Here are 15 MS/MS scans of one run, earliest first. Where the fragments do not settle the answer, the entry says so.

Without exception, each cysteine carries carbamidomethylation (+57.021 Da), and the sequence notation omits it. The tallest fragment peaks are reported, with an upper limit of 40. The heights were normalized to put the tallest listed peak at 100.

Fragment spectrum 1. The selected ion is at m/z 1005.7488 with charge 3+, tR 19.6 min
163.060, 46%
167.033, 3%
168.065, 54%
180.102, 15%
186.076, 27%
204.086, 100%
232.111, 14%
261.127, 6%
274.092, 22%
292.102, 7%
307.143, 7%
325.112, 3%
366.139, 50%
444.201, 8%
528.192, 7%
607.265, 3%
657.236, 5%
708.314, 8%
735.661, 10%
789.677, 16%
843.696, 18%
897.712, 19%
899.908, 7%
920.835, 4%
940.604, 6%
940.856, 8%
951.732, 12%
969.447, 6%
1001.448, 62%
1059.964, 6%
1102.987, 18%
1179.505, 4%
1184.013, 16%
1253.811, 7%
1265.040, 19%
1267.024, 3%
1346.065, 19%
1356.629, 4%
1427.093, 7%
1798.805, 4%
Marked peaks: 307.143 -> y2; 444.201 -> y3; 607.265 -> y4; 708.314 -> y5; 261.127 -> b2; 168.065 -> oxonium HexNAc-2H2O; 186.076 -> oxonium HexNAc-H2O; 204.086 -> oxonium HexNAc; 366.139 -> oxonium HexHexNAc; 528.192 -> oxonium Hex2HexNAc; 735.661 -> Y2³⁺; 789.677 -> Y3³⁺; 843.696 -> Y4³⁺; 897.712 -> Y5³⁺; 899.908 -> Y0²⁺; 1001.448 -> Y1²⁺; 1102.987 -> Y2²⁺; 1184.013 -> Y3²⁺; 1265.040 -> Y4²⁺; 1346.065 -> Y5²⁺; 1798.805 -> Y0
Top candidate: LM(ox)STEASQNITYHCK carrying about 1216 Da of N-glycan of unsettled composition
Confidence in the match: 90%
Competing matches: none found

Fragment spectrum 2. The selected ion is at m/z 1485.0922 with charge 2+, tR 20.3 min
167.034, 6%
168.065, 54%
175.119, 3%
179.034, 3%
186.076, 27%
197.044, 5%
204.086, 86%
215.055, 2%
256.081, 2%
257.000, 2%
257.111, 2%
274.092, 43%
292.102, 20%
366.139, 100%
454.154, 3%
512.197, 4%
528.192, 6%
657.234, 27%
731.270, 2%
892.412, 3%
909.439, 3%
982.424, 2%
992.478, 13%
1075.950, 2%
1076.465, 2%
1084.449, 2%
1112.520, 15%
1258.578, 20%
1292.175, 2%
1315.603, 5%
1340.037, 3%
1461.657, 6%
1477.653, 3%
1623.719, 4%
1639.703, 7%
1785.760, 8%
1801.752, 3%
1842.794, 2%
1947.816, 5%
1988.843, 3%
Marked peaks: no assignments
Top candidate: none found

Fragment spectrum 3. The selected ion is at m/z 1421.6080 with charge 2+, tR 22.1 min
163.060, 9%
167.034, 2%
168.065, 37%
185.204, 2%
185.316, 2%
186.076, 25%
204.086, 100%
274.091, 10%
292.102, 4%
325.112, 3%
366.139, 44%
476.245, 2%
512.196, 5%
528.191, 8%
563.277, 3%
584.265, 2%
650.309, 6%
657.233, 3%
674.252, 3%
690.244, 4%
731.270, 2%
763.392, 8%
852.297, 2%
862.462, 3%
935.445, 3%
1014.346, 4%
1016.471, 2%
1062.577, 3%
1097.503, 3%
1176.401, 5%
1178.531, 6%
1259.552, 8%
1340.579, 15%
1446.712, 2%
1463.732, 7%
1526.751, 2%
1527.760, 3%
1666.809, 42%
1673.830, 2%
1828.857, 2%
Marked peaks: 476.245 -> y4; 563.277 -> y5; 650.309 -> y6; 763.392 -> y7; 862.462 -> y8; 1062.577 -> y10; 584.265 -> b6-H2O; 168.065 -> oxonium HexNAc-2H2O; 186.076 -> oxonium HexNAc-H2O; 204.086 -> oxonium HexNAc; 366.139 -> oxonium HexHexNAc; 528.191 -> oxonium Hex2HexNAc; 935.445 -> Y2²⁺; 1016.471 -> Y3²⁺; 1097.503 -> Y4²⁺; 1178.531 -> Y5²⁺; 1463.732 -> Y0; 1666.809 -> Y1
Top candidate: SENASLVLSSSNQK plus an N-glycan near 1378 Da; its composition is open
Confidence in the match: 90%
Competing matches: none found

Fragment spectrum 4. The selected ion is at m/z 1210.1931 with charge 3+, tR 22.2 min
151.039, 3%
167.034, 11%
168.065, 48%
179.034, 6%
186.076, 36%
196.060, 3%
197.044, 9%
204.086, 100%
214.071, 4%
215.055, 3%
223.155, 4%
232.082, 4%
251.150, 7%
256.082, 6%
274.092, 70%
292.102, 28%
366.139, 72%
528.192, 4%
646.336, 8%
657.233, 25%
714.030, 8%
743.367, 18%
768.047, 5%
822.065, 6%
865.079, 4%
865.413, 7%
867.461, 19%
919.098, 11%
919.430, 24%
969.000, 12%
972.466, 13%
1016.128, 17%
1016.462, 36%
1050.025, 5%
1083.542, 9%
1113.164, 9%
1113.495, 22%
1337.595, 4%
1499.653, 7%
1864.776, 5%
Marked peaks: no assignments
Top candidate: none found

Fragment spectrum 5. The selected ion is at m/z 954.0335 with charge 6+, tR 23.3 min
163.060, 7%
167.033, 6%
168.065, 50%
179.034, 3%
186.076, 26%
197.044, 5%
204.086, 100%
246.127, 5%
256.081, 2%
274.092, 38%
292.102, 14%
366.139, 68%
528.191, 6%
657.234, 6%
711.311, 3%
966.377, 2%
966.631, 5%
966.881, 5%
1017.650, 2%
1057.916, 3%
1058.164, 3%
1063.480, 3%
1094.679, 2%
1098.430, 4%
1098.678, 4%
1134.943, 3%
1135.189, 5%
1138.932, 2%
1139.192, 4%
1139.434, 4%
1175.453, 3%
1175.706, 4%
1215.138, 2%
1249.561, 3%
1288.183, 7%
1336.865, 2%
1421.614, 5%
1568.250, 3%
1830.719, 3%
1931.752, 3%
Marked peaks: no assignments
Top candidate: not identified

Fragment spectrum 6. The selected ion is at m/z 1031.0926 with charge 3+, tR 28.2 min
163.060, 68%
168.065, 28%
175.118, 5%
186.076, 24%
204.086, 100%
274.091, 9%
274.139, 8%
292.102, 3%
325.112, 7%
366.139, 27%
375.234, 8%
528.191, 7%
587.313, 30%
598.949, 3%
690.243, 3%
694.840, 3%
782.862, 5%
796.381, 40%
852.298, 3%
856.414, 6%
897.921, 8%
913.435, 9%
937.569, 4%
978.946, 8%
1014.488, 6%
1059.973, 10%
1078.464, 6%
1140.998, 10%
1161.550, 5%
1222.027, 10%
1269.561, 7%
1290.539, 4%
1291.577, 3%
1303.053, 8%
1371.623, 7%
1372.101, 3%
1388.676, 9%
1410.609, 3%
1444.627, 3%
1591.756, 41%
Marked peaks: 175.118 -> y1; 375.234 -> y3; 587.313 -> y5; 856.414 -> y8; 913.435 -> y9; 1014.488 -> y10; 1161.550 -> y11; 168.065 -> oxonium HexNAc-2H2O; 186.076 -> oxonium HexNAc-H2O; 204.086 -> oxonium HexNAc; 366.139 -> oxonium HexHexNAc; 528.191 -> oxonium Hex2HexNAc; 598.949 -> Y2³⁺; 694.840 -> Y0²⁺; 796.381 -> Y1²⁺; 897.921 -> Y2²⁺; 978.946 -> Y3²⁺; 1059.973 -> Y4²⁺; 1140.998 -> Y5²⁺; 1388.676 -> Y0; 1591.756 -> Y1
Top candidate: LNFTGPGDPDSIR, glycosylated (about 1703 Da of glycan, composition uncertain)
Confidence in the match: 90%
Competing matches: none found

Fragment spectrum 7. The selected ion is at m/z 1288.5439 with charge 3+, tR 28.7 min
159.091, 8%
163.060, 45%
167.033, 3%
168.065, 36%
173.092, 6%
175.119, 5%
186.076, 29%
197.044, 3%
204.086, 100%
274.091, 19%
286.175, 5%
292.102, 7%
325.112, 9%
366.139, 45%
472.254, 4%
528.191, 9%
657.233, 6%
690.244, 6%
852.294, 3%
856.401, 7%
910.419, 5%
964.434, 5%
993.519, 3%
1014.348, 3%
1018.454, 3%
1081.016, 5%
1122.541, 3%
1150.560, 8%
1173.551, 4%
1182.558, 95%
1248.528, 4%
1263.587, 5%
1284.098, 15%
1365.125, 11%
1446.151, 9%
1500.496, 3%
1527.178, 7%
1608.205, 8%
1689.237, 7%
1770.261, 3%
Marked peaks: 175.119 -> y1; 173.092 -> b2; 286.175 -> b3; 472.254 -> b4; 168.065 -> oxonium HexNAc-2H2O; 186.076 -> oxonium HexNAc-H2O; 204.086 -> oxonium HexNAc; 366.139 -> oxonium HexHexNAc; 528.191 -> oxonium Hex2HexNAc; 856.401 -> Y2³⁺; 910.419 -> Y3³⁺; 964.434 -> Y4³⁺; 1018.454 -> Y5³⁺; 1081.016 -> Y0²⁺; 1182.558 -> Y1²⁺; 1284.098 -> Y2²⁺; 1365.125 -> Y3²⁺; 1446.151 -> Y4²⁺; 1527.178 -> Y5²⁺; 159.091 -> immonium W
Top candidate: TALWVATDHNM(ox)DNTSTVLR carrying about 1703 Da of N-glycan of unsettled composition
Confidence in the match: 90%
Competing matches: none found

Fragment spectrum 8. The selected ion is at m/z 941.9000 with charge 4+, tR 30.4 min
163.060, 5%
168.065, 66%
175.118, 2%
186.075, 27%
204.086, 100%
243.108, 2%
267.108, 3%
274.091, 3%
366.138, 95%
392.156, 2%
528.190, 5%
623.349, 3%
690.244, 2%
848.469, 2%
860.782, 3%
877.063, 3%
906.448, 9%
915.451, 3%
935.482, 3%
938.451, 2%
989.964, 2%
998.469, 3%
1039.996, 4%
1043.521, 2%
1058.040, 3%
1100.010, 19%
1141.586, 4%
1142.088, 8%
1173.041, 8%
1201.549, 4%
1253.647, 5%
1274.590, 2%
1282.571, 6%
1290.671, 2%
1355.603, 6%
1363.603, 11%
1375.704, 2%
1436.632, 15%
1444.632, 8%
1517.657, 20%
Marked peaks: 175.118 -> y1; 623.349 -> y5; 915.451 -> y7; 1043.521 -> y8; 1253.647 -> y10; 267.108 -> b2; 168.065 -> oxonium HexNAc-2H2O; 186.075 -> oxonium HexNAc-H2O; 204.086 -> oxonium HexNAc; 366.138 -> oxonium HexHexNAc; 528.190 -> oxonium Hex2HexNAc; 998.469 -> Y0²⁺; 1100.010 -> Y1²⁺; 1173.041 -> Y1+Fuc²⁺; 1201.549 -> Y2²⁺; 1282.571 -> Y3²⁺; 1363.603 -> Y4²⁺; 1444.632 -> Y5²⁺
Top candidate: HENTSSSPIQYEFSLTR with an N-glycan of about 1769 Da, composition not settled
Confidence in the match: 90%
Competing matches: none found

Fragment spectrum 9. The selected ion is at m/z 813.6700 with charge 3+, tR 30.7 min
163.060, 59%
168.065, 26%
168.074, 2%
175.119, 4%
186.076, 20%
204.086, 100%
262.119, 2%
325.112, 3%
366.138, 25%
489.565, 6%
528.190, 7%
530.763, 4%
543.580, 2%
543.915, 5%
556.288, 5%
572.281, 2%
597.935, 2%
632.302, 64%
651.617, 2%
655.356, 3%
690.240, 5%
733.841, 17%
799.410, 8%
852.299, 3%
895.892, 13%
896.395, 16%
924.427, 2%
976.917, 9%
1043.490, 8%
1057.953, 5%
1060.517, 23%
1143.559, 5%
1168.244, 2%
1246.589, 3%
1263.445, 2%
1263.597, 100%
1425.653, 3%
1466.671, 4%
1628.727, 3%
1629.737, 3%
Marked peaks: 175.119 -> y1; 556.288 -> y4; 655.356 -> y5; 799.410 -> y7; 262.119 -> b2; 168.065 -> oxonium HexNAc-2H2O; 186.076 -> oxonium HexNAc-H2O; 204.086 -> oxonium HexNAc; 366.138 -> oxonium HexHexNAc; 489.565 -> Y2³⁺; 528.190 -> oxonium Hex2HexNAc; 530.763 -> Y0²⁺; 543.580 -> Y3³⁺; 632.302 -> Y1²⁺; 651.617 -> Y5³⁺; 733.841 -> Y2²⁺; 895.892 -> Y4²⁺; 976.917 -> Y5²⁺; 1060.517 -> Y0; 1263.597 -> Y1; 1466.671 -> Y2; 1628.727 -> Y3; 543.915 -> Y3³⁺ 13C; 896.395 -> Y4²⁺ 13C; 1629.737 -> Y3 13C
Top candidate: FN(HexNAc2Hex6)GSVSFFR
Confidence in the match: 90%
Competing matches: none found
Mods: an N-glycan of composition HexNAc2Hex6 on N2
Molecular formula: C102H155N15O53
Error: -0.5 ppm
Backbone bonds with an ion: 4 of 8
Order not shown by the fragments: F1-N2, G3-S4, S6-F8

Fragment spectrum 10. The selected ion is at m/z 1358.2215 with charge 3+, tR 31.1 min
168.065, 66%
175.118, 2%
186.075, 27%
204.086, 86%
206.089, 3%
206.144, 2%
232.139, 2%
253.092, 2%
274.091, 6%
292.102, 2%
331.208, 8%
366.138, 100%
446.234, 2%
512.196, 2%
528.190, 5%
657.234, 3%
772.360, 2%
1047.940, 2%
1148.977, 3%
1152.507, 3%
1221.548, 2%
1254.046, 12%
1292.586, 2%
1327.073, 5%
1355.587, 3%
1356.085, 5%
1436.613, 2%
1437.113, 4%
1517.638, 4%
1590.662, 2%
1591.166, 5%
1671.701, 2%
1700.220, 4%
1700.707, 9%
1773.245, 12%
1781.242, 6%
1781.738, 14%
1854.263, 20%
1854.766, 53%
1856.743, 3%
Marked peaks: 175.118 -> y1; 232.139 -> y2; 331.208 -> y3; 446.234 -> y4; 772.360 -> y6; 1221.548 -> y10; 1292.586 -> y11; 168.065 -> oxonium HexNAc-2H2O; 186.075 -> oxonium HexNAc-H2O; 204.086 -> oxonium HexNAc; 366.138 -> oxonium HexHexNAc; 512.196 -> oxonium HexHexNAcFuc; 528.190 -> oxonium Hex2HexNAc; 1152.507 -> Y0²⁺; 1254.046 -> Y1²⁺; 1327.073 -> Y1+Fuc²⁺; 1355.587 -> Y2²⁺; 1436.613 -> Y3²⁺; 253.092 -> int. HD; 1356.085 -> Y2²⁺ 13C; 1437.113 -> Y3²⁺ 13C
Top candidate: LPHDCFQNATNSFYYDVGR carrying about 1769 Da of N-glycan of unsettled composition
Confidence in the match: 90%
Competing matches: none found

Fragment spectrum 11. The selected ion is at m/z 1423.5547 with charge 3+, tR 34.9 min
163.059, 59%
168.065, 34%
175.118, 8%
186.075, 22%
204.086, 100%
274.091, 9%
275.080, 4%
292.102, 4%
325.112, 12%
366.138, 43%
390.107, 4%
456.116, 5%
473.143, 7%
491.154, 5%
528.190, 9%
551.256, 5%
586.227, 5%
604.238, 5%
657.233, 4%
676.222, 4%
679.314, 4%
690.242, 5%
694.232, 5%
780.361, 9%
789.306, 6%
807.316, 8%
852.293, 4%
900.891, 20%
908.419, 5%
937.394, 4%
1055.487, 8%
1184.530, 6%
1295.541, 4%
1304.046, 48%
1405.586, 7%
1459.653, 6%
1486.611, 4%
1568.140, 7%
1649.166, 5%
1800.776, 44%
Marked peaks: 175.118 -> y1; 551.256 -> y4; 679.314 -> y5; 780.361 -> y6; 908.419 -> y7; 1055.487 -> y8; 1184.530 -> y9; 1459.653 -> y11; 1800.776 -> y14; 900.891 -> y14²⁺; 275.080 -> b2; 390.107 -> b3; 491.154 -> b4; 604.238 -> b5; 473.143 -> b4-H2O; 586.227 -> b5-H2O; 168.065 -> oxonium HexNAc-2H2O; 186.075 -> oxonium HexNAc-H2O; 204.086 -> oxonium HexNAc; 366.138 -> oxonium HexHexNAc; 528.190 -> oxonium Hex2HexNAc; 937.394 -> Y2³⁺; 1304.046 -> Y1²⁺; 1405.586 -> Y2²⁺; 1486.611 -> Y3²⁺
Top candidate: CNDTIPEDFQEFQTQNFDR plus an N-glycan near 1865 Da; its composition is open
Confidence in the match: 90%
Competing matches: none found

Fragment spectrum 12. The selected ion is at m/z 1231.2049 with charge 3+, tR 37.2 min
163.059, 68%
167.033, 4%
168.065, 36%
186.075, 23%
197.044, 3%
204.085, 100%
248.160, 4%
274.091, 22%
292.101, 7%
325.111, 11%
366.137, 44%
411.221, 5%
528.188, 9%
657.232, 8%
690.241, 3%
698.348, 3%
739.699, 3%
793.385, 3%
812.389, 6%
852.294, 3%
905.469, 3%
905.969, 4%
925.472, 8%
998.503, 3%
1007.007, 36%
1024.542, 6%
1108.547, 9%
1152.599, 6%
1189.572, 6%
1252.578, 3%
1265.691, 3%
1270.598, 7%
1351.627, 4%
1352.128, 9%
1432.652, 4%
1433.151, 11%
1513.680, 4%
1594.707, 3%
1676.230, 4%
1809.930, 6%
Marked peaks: 248.160 -> y2; 411.221 -> y3; 698.348 -> y5; 812.389 -> y6; 925.472 -> y7; 1024.542 -> y8; 1152.599 -> y9; 1265.691 -> y10; 168.065 -> oxonium HexNAc-2H2O; 186.075 -> oxonium HexNAc-H2O; 204.085 -> oxonium HexNAc; 274.091 -> oxonium NeuAc-H2O; 292.101 -> oxonium NeuAc; 366.137 -> oxonium HexHexNAc; 528.188 -> oxonium Hex2HexNAc; 657.232 -> oxonium HexHexNAcNeuAc; 793.385 -> Y3³⁺; 905.469 -> Y0²⁺; 1007.007 -> Y1²⁺; 1108.547 -> Y2²⁺; 1189.572 -> Y3²⁺; 1270.598 -> Y4²⁺; 1351.627 -> Y5²⁺; 1809.930 -> Y0; 905.969 -> Y0²⁺ 13C; 1352.128 -> Y5²⁺ 13C
Top candidate: LNDTTLQVLNTWYTK, glycosylated (about 1882 Da of glycan, composition uncertain)
Confidence in the match: 90%
Competing matches: none found

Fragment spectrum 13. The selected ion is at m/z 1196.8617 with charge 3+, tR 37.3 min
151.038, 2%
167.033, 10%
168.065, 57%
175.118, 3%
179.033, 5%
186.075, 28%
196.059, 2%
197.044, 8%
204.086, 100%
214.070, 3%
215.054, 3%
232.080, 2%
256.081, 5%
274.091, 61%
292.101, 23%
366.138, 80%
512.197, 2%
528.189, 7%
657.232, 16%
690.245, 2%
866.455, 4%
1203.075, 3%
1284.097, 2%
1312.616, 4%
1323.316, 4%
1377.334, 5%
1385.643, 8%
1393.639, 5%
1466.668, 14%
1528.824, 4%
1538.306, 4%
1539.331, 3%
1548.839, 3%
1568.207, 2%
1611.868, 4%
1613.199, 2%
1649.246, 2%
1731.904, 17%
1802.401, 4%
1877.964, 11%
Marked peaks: no assignments
Top candidate: unidentified

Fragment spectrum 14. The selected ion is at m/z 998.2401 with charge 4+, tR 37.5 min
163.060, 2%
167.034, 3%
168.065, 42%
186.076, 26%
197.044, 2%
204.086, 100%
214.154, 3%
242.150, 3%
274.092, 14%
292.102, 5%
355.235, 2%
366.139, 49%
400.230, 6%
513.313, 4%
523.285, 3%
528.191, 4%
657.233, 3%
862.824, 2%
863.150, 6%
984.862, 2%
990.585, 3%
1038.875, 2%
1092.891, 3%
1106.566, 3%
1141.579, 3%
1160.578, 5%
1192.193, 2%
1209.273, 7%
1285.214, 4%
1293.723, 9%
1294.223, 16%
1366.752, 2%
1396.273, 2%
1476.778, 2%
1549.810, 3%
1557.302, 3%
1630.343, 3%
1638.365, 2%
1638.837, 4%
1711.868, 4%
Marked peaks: 400.230 -> y4; 513.313 -> y5; 990.585 -> y10; 242.150 -> b2; 355.235 -> b3; 523.285 -> b5-NH3; 214.154 -> a2; 168.065 -> oxonium HexNAc-2H2O; 186.076 -> oxonium HexNAc-H2O; 204.086 -> oxonium HexNAc; 366.139 -> oxonium HexHexNAc; 528.191 -> oxonium Hex2HexNAc; 862.824 -> Y1³⁺; 1192.193 -> Y0²⁺; 1293.723 -> Y1²⁺; 1366.752 -> Y1+Fuc²⁺; 1557.302 -> Y4²⁺; 1294.223 -> Y1²⁺ 13C
Top candidate: QLINALQINNTAVGHALVLPAGR carrying about 1607 Da of N-glycan of unsettled composition
Confidence in the match: 90%
Competing matches: none found

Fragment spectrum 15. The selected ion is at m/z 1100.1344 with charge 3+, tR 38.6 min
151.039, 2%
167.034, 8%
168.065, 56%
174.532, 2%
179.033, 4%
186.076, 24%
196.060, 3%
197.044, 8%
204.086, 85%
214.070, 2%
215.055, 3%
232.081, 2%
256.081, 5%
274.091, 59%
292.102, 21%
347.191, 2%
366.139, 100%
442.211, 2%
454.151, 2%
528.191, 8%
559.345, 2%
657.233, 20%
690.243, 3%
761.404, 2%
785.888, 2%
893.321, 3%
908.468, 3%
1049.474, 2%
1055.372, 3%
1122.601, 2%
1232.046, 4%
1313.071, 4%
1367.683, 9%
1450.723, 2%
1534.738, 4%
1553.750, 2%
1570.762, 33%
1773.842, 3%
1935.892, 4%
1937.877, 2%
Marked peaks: 347.191 -> y3; 559.345 -> y5; 761.404 -> y7; 908.468 -> y8; 1122.601 -> y10; 442.211 -> b4-H2O; 168.065 -> oxonium HexNAc-2H2O; 186.076 -> oxonium HexNAc-H2O; 204.086 -> oxonium HexNAc; 366.139 -> oxonium HexHexNAc; 528.191 -> oxonium Hex2HexNAc; 785.888 -> Y1²⁺; 1049.474 -> Y4²⁺; 1367.683 -> Y0; 1570.762 -> Y1; 1773.842 -> Y2; 1935.892 -> Y3
Top candidate: NMTLFSDLVAEK plus an N-glycan near 1931 Da; its composition is open
Confidence in the match: 90%
Competing matches: none found

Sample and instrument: Proteins were subjected to digestion with trypsin. Peptide fragmentation: HCD.